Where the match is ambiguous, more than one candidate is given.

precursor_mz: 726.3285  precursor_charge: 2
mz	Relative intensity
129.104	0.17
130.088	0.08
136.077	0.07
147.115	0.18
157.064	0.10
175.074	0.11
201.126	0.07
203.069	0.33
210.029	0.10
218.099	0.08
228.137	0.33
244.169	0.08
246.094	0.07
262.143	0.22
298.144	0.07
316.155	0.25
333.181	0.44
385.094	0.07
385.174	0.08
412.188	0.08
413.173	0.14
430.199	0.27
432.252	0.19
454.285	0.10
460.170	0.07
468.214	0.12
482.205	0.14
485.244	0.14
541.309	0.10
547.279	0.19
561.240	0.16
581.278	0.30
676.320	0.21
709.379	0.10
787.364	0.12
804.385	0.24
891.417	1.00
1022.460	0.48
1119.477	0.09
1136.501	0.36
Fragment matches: 129.104 -> y1-H2O, 130.088 -> y1-NH3, 147.115 -> y1, 175.074 -> a2, 203.069 -> b2, 218.099 -> int NM-CO, 228.137 -> int LN, 246.094 -> int NM, 262.143 -> y2, 298.144 -> b3-H2O, 316.155 -> b3, 333.181 -> y3, 412.188 -> b4-H2O, 413.173 -> b4-NH3, 430.199 -> b4, 432.252 -> y4, 460.170 -> int SQED, 547.279 -> y5, 561.240 -> b5, 676.320 -> y6, 787.364 -> y7-NH3, 804.385 -> y7, 891.417 -> y8, 1022.460 -> y9, 1119.477 -> b10, 1136.501 -> y10
Candidates:
  SDLNMSQEDVADK: almost certain
Theoretical neutral mass: 1450.6246 Da; Error: +12.3 ppm; Cleavages seen: 11 of 12; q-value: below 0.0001; Measured neutral mass: 1450.642 Da

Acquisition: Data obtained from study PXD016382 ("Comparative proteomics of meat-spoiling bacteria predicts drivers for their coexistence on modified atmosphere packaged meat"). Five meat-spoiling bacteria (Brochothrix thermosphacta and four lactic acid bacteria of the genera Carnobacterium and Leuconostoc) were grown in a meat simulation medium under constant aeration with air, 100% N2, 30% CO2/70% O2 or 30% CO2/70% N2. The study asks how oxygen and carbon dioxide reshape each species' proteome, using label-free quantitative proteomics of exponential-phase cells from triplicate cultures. Sample details: material: bacterial cells; medium: meat simulation medium; time: exponential growth phase. Enzyme: trypsin. These are HCD spectra acquired on Q Exactive HF-X.